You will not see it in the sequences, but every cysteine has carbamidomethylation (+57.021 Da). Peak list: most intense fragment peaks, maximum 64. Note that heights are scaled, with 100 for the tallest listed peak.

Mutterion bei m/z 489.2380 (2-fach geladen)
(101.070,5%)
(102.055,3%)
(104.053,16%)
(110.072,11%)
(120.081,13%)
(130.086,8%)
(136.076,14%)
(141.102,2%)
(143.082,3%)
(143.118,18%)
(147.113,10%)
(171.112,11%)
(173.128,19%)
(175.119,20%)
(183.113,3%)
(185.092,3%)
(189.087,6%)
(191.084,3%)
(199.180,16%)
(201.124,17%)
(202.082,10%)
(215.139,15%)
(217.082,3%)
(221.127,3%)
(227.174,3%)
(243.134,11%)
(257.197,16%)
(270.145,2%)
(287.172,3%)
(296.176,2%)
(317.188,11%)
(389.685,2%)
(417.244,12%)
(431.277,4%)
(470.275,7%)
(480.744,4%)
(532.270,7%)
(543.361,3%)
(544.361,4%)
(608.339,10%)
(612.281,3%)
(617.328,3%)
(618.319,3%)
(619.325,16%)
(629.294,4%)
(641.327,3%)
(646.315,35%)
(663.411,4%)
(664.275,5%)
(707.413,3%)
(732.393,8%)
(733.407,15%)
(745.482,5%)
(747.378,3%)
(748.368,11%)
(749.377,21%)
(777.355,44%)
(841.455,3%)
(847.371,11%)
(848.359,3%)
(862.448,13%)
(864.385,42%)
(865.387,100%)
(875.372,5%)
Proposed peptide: ISMNDLER
Confidence: very high
Formula: C39H68N12O15S
Theoretical neutral mass: 976.4648 Da
Measured neutral mass: 976.461 Da
Stretches of unproven order: L6-E7
Peak annotations:
m/z 102.055: imm. E
m/z 104.053: imm. M
m/z 173.128: a2
m/z 175.119: y1
m/z 183.113: b2-H2O
m/z 201.124: b2
m/z 417.244: y3
m/z 532.270: y4
m/z 629.294: y5-NH3
m/z 646.315: y5
m/z 777.355: y6
m/z 847.371: y7-NH3
m/z 864.385: y7

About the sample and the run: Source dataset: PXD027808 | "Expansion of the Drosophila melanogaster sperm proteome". Sampled organism(s): Drosophila melanogaster. Conditions of this sample: strain: w1118; material: sperm from seminal vesicles; time: 7 days old; medium: cornmeal medium. Protease: trypsin. The mass spectrometer was Q Exactive.